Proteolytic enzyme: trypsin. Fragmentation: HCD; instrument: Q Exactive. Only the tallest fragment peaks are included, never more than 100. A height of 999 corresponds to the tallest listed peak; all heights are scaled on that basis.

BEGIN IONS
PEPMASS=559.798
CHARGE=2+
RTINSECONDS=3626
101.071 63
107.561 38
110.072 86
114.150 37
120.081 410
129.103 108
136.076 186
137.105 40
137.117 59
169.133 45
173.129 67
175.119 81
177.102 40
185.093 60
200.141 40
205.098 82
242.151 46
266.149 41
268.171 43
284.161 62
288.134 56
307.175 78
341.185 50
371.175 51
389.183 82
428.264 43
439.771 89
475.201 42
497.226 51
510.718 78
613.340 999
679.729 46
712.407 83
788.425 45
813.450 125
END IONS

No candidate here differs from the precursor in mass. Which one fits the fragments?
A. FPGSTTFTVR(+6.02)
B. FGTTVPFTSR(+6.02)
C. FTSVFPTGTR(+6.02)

Option: B; peptide: FGTTVPFTSR(+6.02).

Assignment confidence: very strong
Assigned peaks: 613.340 y5 | 120.081 imm. F | 813.450 y7 | 712.407 y6 | 389.183 b4-H2O | 205.098 b2 | 307.175 y5++ | 288.134 b3-H2O | 268.171 y2 | 177.102 a2